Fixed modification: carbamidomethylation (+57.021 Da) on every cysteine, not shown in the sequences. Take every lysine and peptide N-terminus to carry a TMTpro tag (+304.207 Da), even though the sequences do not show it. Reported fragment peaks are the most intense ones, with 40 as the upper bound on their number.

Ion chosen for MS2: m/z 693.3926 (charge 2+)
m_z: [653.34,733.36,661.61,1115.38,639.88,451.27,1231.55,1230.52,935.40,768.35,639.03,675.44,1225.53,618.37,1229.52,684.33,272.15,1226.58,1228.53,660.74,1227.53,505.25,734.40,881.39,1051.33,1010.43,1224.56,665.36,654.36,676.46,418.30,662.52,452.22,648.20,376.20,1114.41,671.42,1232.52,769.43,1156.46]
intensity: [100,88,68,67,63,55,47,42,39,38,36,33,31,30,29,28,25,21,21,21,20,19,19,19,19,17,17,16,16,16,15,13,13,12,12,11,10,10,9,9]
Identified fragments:
653.34  y(3)
733.36  b(4)
451.27  y(1)
935.40  b(6)
768.35  y(4)
618.37  b(3)
684.33  parent-H2O++
505.25  b(2)
734.40  b(4) isotope
881.39  y(5)
1010.43  y(6)
654.36  y(3) isotope
452.22  y(1) isotope
376.20  b(1)
769.43  y(4) isotope
First choice: AELN(deam)SDK
ID confidence: almost certain, 99%
Runners-up: -
Theoretical neutral mass: 1384.7695 Da
Backbone bonds with an ion: 5 of 6
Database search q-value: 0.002
Source protein: AP-1 complex subunit beta-1 (AP1B1, Q10567)
Protein positions: 20-26
Observed mass: 1384.771 Da

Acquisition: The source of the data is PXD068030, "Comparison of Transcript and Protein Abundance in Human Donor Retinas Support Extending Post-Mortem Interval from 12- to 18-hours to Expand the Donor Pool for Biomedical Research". Taxonomy: Homo sapiens. Recorded for this sample: material: retina (macular punch inferior to fovea); mixed in multiplex: post-mortem interval 12 h and 18 h, 7 donors; fraction: high pH fraction 20% acetonitrile. The peptides come from proteins digested with trypsin. Tandem mass spectra were obtained on Orbitrap Eclipse by means of CID fragmentation. Fragment tolerance: 0.5 m/z.